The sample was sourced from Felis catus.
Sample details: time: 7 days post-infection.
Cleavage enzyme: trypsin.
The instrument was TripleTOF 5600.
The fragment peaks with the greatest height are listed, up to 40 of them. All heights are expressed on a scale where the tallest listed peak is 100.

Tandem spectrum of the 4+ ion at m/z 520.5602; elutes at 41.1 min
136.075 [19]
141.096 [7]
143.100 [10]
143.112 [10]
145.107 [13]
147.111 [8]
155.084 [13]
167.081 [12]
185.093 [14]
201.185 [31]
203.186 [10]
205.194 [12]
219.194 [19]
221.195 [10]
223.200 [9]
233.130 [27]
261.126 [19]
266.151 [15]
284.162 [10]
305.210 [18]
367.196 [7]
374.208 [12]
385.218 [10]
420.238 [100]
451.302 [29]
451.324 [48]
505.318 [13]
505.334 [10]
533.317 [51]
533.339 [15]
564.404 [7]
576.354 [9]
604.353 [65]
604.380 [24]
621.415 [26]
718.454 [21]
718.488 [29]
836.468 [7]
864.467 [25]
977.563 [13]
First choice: (+304.21)-DLAPYLPSVTPGLK(+304.21)
Chance of being right: 99%
Mods: an iTRAQ 8-plex tag on the N-terminus and an iTRAQ 8-plex tag on K14 | Explained intensity: 59% | Cleavages seen: 9 of 13 | Stretches of unproven order: P4-Y5, P7-T10
Peak identities:
451.324  y1+
564.404  y2+
621.415  y3+
718.488  y4+
420.238  b1+
533.317  b2+
604.353  b3+
864.467  b5+
977.563  b6+
505.334  a2+
167.081  internal PS-H2O
185.093  internal PS
266.151  internal PSV-H2O
284.162  internal PSV
374.208  internal PYL
136.075  immonium Y
305.210  intact tag